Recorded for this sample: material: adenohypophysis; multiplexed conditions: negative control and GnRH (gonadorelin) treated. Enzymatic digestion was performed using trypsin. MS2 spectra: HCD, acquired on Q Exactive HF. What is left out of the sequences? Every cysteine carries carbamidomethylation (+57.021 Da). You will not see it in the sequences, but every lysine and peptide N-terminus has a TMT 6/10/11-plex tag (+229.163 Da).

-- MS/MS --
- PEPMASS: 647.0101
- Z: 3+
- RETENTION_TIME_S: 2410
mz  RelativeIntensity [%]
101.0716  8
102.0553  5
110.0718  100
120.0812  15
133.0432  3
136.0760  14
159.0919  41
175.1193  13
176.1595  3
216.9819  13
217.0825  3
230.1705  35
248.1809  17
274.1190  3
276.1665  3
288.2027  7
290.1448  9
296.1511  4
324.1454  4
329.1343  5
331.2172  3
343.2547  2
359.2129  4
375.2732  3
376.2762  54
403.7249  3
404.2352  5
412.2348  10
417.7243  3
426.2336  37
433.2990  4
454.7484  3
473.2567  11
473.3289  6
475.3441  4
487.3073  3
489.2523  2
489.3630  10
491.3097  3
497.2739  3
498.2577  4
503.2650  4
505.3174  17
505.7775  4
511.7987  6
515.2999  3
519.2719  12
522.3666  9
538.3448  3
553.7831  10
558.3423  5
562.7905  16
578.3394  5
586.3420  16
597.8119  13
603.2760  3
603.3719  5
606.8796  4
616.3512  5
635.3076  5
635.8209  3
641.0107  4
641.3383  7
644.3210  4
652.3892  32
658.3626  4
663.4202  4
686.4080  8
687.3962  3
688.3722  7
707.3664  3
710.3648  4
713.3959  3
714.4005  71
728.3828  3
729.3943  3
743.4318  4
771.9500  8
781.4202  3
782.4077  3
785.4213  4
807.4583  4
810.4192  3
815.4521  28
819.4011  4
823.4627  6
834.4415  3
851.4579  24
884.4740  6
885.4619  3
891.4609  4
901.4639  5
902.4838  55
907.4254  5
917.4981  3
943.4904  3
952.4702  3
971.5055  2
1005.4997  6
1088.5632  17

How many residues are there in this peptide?
The peptide has 11 residues.

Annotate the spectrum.
y1 at 376.2762; y2 at 505.3174; y3 at 652.3892; y4 at 815.4521; y5 at 902.4838; y6 at 1088.5632; b1 at 359.2129; b2 at 473.2567; b3 at 586.3420; b4 at 714.4005; b5 at 851.4579; b5(2+) at 426.2336; b6(2+) at 519.2719; b7(2+) at 562.7905; b8(2+) at 644.3210; y2-H2O at 487.3073; y5-H2O at 884.4740; y5-NH3 at 885.4619; b5-NH3(2+) at 417.7243; b7-H2O(2+) at 553.7831; a1 at 331.2172; a3 at 558.3423; a4 at 686.4080; a5 at 823.4627; parent-H2O(3+) at 641.0107; parent-NH3(3+) at 641.3383; int. WS at 274.1190; int. HW-CO at 296.1511; int. HW at 324.1454; imm. Q at 101.0716; imm. E at 102.0553; imm. H at 110.0718; imm. F at 120.0812; imm. Y at 136.0760; imm. W at 159.0919; intact tag at 230.1705

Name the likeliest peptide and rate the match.
ENLQHWSYFEK (prob. 0.99)

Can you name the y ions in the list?
y1, y2, y3, y4, y5 and y6.

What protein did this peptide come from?
ADP-ribosylhydrolase ARH1 (Adprh, Q02589), residues 220 to 230.